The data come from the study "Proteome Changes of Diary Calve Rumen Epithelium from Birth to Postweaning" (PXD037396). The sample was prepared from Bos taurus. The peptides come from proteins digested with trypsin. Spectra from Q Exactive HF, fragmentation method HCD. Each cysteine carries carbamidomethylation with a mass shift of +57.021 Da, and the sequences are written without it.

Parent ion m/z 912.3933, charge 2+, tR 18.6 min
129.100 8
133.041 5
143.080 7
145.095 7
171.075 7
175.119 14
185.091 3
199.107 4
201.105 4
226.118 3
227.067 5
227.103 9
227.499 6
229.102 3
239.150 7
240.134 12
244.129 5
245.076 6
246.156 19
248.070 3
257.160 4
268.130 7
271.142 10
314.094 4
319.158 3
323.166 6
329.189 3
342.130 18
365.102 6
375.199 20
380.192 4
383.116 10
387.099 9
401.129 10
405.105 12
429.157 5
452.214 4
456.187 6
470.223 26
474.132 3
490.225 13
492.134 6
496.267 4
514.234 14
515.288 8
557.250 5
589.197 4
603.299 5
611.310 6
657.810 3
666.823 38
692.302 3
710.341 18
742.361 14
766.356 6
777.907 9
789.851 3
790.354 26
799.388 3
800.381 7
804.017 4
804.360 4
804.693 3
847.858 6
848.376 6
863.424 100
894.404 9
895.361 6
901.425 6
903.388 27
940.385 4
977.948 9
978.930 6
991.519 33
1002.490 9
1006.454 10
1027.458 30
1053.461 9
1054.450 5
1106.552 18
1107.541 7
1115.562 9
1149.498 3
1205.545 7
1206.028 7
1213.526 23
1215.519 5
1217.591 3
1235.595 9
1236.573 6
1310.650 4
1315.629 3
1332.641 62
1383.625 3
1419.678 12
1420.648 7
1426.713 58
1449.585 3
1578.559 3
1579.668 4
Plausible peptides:
1. EDCSPEDKPYIDEAR [0.99]
Calculated mass: 1822.7680 Da
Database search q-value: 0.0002
Organism: Bos taurus
Precursor neutral mass: 1822.772 Da
Order not shown by the fragments: P9-I11
Identified fragments:
Imm-C(cam): 133.041
y1: 175.119
int(SP): 185.091
int(PE-CO): 199.107
b2-H2O: 227.067
int(PE): 227.103
int(DK): 244.129
b2: 245.076
y2: 246.156
int(CS): 248.070
int(PED): 342.130
y3: 375.199
b3-H2O: 387.099
b3: 405.105
int(PEDK): 470.223
b4-H2O: 474.132
y4: 490.225
b4: 492.134
y8²⁺: 496.267
b5: 589.197
y11-H2O²⁺: 657.810
y11²⁺: 666.823
y12²⁺: 710.341
y13²⁺: 790.354
y14²⁺: 847.858
y7: 863.424
prec-H2O²⁺: 903.388
y8: 991.519
y9: 1106.552
y10-H2O: 1217.591
y10: 1235.595
y11-NH3: 1315.629
y11: 1332.641
y12: 1419.678
b12: 1449.585